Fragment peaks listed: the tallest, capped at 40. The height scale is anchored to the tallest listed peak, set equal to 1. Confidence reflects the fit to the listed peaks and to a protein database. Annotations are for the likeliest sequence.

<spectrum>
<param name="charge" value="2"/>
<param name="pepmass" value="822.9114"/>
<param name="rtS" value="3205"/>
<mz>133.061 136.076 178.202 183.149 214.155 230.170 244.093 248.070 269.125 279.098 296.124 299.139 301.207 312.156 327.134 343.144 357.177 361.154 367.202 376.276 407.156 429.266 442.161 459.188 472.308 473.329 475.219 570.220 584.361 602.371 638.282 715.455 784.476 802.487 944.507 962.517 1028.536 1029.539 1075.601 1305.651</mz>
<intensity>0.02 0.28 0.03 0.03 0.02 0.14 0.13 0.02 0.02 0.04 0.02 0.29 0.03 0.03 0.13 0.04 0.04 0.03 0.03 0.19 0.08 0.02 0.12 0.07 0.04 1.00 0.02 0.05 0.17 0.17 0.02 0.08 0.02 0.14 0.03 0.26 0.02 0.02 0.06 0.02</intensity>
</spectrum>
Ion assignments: 376.276 -> y1 +K(tmt), 473.329 -> y2 +P, 602.371 -> y3 +E, 715.455 -> y4 +I, 802.487 -> y5 +S, 962.517 -> y6 +C(cam), 1075.601 -> y7 +I, 327.134 -> b2 +YY, 442.161 -> b3 +D, 570.220 -> b4 +Q, 584.361 -> y3-H2O, 784.476 -> y5-H2O, 944.507 -> y6-H2O, 299.139 -> a2, 244.093 -> internal-DQ, 248.070 -> internal-C(cam)S, 279.098 -> internal-YD, 343.144 -> internal-IC(cam)S-H2O, 357.177 -> internal-DQI, 361.154 -> internal-IC(cam)S, 407.156 -> internal-YDQ, 136.076 -> imm(Y), 230.170 -> cleaved tag
Hits:
1. YYDQIC(cam)SIEPK(tmt) | 99%
PTMs: carbamidomethylation on C6 and a TMT 6/10/11-plex tag on K11 | Molecular formula: C71[13C]4H114N15[15N]O23S | Calculated monoisotopic mass: 1643.8068 Da | Protein: Programmed cell death 6-interacting protein (Pdcd6ip, Q9WU78) | Observed mass: 1643.808 Da | Order not fixed by the main ion series: none

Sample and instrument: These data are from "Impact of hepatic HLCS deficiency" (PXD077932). Sample species: Mus musculus. Recorded for this sample: run type: fraction series; material: liver; genotype: Hlcs floxed; time: 24 h fasted; tmt mix: eGFP-injected control and iCre-injected Hlcs liver knockout; fraction: 19. Proteolysis: trypsin. Instrument: Orbitrap Fusion Lumos, HCD.